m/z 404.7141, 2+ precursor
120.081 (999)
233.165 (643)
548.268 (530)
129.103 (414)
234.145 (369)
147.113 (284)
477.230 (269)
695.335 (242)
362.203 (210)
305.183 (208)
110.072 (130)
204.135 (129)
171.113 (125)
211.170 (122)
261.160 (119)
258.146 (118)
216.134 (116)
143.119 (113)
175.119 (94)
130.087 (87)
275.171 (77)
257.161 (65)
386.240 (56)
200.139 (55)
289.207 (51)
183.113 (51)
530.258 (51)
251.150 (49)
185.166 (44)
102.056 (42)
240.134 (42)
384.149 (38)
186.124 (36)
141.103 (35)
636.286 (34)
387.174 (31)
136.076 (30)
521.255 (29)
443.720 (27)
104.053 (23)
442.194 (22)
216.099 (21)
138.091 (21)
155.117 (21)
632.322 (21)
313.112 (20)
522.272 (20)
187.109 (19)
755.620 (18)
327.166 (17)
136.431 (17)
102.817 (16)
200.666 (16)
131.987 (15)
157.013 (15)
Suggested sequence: LFAN(+0.98)SQK (confidence 0.99)
Chemical formula: C36H57N9O12
Calculated mass: 807.4127 Da
Cleavages seen: 6 of 6
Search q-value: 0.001
Neutral mass: 807.414 Da
Residues whose order the peaks leave open: none
Annotated peaks:
120.081 (999) (immonium F)
233.165 (643) (a2)
548.268 (530) (y5)
129.103 (414) (y1-H2O)
234.145 (369) (?)
147.113 (284) (y1)
477.230 (269) (y4)
695.335 (242) (y6)
362.203 (210) (y3)
305.183 (208) (?)
110.072 (130) (?)
204.135 (129) (?)
171.113 (125) (?)
211.170 (122) (?)
261.160 (119) (b2)
258.146 (118) (y2-NH3)
216.134 (116) (?)
143.119 (113) (?)
175.119 (94) (?)
130.087 (87) (y1-NH3)
275.171 (77) (y2)
257.161 (65) (y2-H2O)
386.240 (56) (?)
200.139 (55) (?)
289.207 (51) (?)
183.113 (51) (?)
530.258 (51) (y5-H2O)
251.150 (49) (?)
185.166 (44) (?)
102.056 (42) (?)
240.134 (42) (?)
384.149 (38) (?)
186.124 (36) (?)
141.103 (35) (?)
636.286 (34) (?)
387.174 (31) (?)
136.076 (30) (?)
521.255 (29) (?)
443.720 (27) (?)
104.053 (23) (?)
442.194 (22) (?)
216.099 (21) (internal-SQ)
138.091 (21) (?)
155.117 (21) (?)
632.322 (21) (?)
313.112 (20) (?)
522.272 (20) (?)
187.109 (19) (?)
755.620 (18) (?)
327.166 (17) (?)
136.431 (17) (?)
102.817 (16) (?)
200.666 (16) (?)
131.987 (15) (?)
157.013 (15) (?)

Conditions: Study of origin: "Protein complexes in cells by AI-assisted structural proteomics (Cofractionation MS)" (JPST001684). The biological source of the sample is Bacillus subtilis subsp. subtilis str. 168. Conditions of this sample: strain: 168. Proteins were digested with trypsin. The instrument was Q Exactive.